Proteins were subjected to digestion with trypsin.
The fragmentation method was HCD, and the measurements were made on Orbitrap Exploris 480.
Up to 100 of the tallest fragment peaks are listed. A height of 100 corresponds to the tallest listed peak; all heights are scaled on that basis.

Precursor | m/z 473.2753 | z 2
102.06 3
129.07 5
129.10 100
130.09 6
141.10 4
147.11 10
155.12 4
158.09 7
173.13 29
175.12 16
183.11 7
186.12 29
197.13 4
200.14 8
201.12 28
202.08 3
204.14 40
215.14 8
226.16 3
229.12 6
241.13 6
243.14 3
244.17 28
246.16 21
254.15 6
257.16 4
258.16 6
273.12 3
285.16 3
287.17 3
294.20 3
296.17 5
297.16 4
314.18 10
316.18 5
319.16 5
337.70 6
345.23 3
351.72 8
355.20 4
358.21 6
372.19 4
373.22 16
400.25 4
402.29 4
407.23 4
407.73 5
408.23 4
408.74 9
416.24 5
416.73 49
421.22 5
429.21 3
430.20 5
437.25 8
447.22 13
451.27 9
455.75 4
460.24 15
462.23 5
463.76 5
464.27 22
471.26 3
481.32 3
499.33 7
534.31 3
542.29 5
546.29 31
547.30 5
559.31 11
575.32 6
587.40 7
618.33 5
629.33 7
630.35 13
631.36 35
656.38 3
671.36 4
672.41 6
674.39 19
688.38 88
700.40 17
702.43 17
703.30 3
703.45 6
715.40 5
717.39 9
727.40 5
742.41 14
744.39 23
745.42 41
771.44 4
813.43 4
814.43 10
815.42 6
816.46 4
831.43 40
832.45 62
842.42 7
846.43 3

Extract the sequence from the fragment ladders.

The precursor, m/z 473.2753 with charge state 2+, has neutral mass 944.536 Da.

y ladder as read from the C-terminus, with water plus a proton (19.018) as the base:
y1 147.11: +128.09 = K
y2 204.14: +57.03 = G
y3 319.16: +115.02 = D
y4 447.22: +128.06 = Q
y5 546.29: +99.07 = V
y6 674.39: +128.10 = K
y7 745.42: +71.03 = A
What remains between the final y ion and the whole peptide (MH+)? 200.12 = a gap consistent with L/I + S, or T + V

Take a proton (1.007) as the start and read the b series from the N-terminus:
b2 201.12: +200.11 = a gap consistent with L/I + S, or T + V
b4 400.25: +199.13 = a gap consistent with A + K
b5 499.33: +99.08 = V
b7 742.41: +243.08 = a gap consistent with D + Q, or E + N
MH+ minus water minus the last b ion: 185.12 = a gap consistent with G + K

The steps fix <200.11>AKVQDGK, where a mass stands for residues that they leave open.

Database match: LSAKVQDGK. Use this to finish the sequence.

200.11 Da is LS, whose residues add up to 200.116.
The whole peptide comes to 944.529 Da, against 944.536 measured.

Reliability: 99%
Fragment matches: 129.10 = y_1-H2O; 130.09 = y_1-NH3; 147.11 = y_1; 173.13 = a_2; 183.11 = b_2-H2O; 186.12 = y_2-H2O; 200.14 = internal AK; 201.12 = b_2; 204.14 = y_2; 244.17 = a_3; 254.15 = b_3-H2O; 287.17 = internal SAK; 319.16 = y_3; 337.70 = y_6^2; 373.22 = y_7^2; 400.25 = b_4; 416.73 = y_8^2; 429.21 = y_4-H2O; 430.20 = y_4-NH3; 447.22 = y_4; 464.27 = precursor-H2O^2; 471.26 = internal KVQD; 481.32 = b_5-H2O; 499.33 = b_5; 546.29 = y_5; 656.38 = y_6-H2O; 674.39 = y_6; 742.41 = b_7; 745.42 = y_7